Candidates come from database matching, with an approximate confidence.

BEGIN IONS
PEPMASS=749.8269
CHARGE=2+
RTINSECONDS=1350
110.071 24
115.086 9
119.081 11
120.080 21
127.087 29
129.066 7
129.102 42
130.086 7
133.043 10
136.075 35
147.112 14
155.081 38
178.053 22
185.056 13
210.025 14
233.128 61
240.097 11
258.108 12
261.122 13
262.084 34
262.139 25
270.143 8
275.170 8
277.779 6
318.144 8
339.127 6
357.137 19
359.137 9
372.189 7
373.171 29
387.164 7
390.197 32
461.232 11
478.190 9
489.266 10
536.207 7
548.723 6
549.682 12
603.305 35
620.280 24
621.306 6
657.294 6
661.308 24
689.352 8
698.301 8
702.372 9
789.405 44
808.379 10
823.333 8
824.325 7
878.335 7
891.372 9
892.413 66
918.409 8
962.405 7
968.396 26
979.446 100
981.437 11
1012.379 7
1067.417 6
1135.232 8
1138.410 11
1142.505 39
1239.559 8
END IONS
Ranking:
#1 DSGPYSCSVNVQDK (confidence 99%)
Formula: C61H95N17O25S; Calculated mass: 1497.6406 Da; Matched intensity: 63%; Bonds covered: 11 of 13; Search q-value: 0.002; Protein: Endothelial cell-selective adhesion molecule (ESAM, Q96AP7); Taxon: Homo sapiens; Neutral mass: 1497.639 Da; Residues the ladder does not order: D1-G3
Fragment annotation: 147.112 y1 +K, 262.139 y2 +D, 390.197 y3 +Q, 489.266 y4 +V, 603.305 y5 +N, 702.372 y6 +V, 789.405 y7 +S, 892.413 y8 +C, 979.446 y9 +S, 1142.505 y10 +Y, 1239.559 y11 +P, 620.280 y11 2+, 357.137 b4, 129.102 y1-H2O, 130.086 y1-NH3, 372.189 y3-H2O, 373.171 y3-NH3, 185.056 b2-H2O, 339.127 b4-H2O, 878.335 b9-H2O, 127.087 GP-CO internal, 155.081 GP internal, 233.128 PY-CO internal, 261.122 PY internal, 318.144 GPY internal, 136.075 Y immonium

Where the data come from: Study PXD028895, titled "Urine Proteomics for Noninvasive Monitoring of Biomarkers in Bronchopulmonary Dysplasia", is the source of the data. Sample origin: Homo sapiens. Recorded for this sample: material: urine; time: within 72 hours of birth; extract: MStern Blotting tryptic digest. For digestion, trypsin was used. Spectra from Q Exactive, fragmentation method HCD.